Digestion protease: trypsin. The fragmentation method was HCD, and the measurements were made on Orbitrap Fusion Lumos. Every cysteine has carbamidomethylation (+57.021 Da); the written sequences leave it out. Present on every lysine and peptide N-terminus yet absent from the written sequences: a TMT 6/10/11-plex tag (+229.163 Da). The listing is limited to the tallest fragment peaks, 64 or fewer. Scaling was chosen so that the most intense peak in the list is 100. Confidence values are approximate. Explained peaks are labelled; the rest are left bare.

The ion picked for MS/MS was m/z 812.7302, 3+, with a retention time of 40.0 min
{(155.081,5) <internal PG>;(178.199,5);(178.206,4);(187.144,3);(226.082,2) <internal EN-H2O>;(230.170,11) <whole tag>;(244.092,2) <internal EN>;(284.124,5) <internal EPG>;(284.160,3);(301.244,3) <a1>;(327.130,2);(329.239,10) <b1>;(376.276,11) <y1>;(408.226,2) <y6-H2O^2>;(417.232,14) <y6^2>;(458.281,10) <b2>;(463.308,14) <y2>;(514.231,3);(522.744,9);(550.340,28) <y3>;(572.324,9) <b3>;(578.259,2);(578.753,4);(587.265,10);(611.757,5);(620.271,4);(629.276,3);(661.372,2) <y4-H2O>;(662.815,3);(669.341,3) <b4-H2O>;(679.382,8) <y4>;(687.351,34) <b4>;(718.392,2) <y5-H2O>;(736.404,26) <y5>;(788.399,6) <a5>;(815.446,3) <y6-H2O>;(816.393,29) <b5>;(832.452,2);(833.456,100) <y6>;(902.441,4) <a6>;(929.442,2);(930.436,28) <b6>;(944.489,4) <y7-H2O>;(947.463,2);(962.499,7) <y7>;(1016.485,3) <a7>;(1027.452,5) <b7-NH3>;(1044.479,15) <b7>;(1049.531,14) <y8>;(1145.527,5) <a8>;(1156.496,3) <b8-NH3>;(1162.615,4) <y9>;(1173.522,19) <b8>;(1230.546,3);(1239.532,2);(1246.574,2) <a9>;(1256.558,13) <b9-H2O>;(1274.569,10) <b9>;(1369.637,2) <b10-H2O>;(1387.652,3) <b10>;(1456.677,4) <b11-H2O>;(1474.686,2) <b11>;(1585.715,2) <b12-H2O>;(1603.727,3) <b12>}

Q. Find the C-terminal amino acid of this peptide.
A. Lysine, symbol K.

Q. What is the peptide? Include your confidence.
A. VENDENNETLSEPGESSK
Estimated probability: 99%

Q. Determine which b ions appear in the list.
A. b1, b2, b3, b4, b5, b6, b7, b8, b9, b10, b11 and b12.

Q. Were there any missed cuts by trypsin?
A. There are none.

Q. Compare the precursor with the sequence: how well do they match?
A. A theoretical m/z of 812.7308 puts the error at -0.7 ppm.